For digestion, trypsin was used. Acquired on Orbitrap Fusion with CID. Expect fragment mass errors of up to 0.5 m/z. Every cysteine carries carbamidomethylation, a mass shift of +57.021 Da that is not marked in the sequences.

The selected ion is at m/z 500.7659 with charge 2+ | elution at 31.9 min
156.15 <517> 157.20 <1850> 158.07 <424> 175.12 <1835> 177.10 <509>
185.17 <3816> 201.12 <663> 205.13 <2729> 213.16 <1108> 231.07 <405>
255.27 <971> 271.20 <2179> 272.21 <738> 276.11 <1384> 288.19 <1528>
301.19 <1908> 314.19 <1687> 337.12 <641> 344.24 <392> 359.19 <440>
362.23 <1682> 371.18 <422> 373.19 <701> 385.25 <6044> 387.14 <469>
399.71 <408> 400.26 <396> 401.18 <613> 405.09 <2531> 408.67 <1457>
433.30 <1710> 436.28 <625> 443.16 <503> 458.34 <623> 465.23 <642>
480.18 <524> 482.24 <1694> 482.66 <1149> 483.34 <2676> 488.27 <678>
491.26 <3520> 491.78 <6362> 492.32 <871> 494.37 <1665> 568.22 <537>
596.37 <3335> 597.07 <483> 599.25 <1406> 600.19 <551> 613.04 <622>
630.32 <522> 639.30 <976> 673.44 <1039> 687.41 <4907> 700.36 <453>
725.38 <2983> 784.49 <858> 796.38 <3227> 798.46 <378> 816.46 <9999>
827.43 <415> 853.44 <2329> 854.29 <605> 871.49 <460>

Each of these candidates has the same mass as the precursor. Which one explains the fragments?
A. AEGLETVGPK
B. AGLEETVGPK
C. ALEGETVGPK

The answer is C, ALEGETVGPK.

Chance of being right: 99%
Peak assignments: 301.19 -> y3, 400.26 -> y4, 630.32 -> y6, 687.41 -> y7, 344.24 -> y7^2, 816.46 -> y8, 408.67 -> y8^2, 185.17 -> b2, 314.19 -> b3, 371.18 -> b4, 700.36 -> b7, 483.34 -> y5-H2O, 798.46 -> y8-H2O, 482.24 -> b5-H2O, 157.20 -> a2, 491.78 -> precursor-H2O^2